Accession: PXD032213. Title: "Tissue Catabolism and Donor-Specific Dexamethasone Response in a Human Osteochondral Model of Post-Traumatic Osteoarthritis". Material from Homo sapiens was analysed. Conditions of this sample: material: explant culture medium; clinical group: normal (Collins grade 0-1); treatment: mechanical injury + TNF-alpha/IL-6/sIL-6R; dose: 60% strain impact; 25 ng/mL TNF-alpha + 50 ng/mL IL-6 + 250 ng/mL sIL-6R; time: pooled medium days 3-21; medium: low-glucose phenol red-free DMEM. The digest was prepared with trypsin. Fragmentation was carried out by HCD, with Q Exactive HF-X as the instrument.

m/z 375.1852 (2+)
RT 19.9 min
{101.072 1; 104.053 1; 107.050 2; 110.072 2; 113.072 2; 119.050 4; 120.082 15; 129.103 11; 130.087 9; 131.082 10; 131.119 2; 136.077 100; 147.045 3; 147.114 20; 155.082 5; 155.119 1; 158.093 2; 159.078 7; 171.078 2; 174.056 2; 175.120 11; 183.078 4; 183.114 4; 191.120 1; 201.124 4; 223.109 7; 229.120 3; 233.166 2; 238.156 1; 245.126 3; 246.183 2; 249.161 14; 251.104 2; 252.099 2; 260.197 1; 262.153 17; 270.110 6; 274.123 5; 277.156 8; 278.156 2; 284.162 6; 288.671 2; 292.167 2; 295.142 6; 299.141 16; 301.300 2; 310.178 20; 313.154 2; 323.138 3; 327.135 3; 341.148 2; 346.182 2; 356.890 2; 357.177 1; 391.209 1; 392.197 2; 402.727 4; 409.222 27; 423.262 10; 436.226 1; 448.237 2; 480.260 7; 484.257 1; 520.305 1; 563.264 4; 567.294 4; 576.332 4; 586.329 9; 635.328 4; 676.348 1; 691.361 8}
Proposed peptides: {"[-17.0265]-QASAFSR": "99%"}
Calculated monoisotopic mass: 748.3504 Da
Matched intensity: 25%
Backbone bonds with an ion: 5 of 6
Protein: Transforming growth factor-beta-induced protein ig-h3 (TGFBI, Q15582)
Measured neutral mass: 748.356 Da
Stretches of unproven order: Q1-A2
Fragment annotation: 409.22 y3 | 262.15 y2 | 120.08 immonium F | 175.12 y1 | 480.26 y4 | 270.11 b3 | 155.08 a2 | 567.29 y5 | 183.08 b2 | 245.13 y2-NH3 | 323.14 b4-H2O | 252.10 b3-H2O | 341.15 b4 | 313.15 a4 | 158.09 y1-NH3 | 392.20 y3-NH3 | 391.21 y3-H2O | 101.07 immonium Q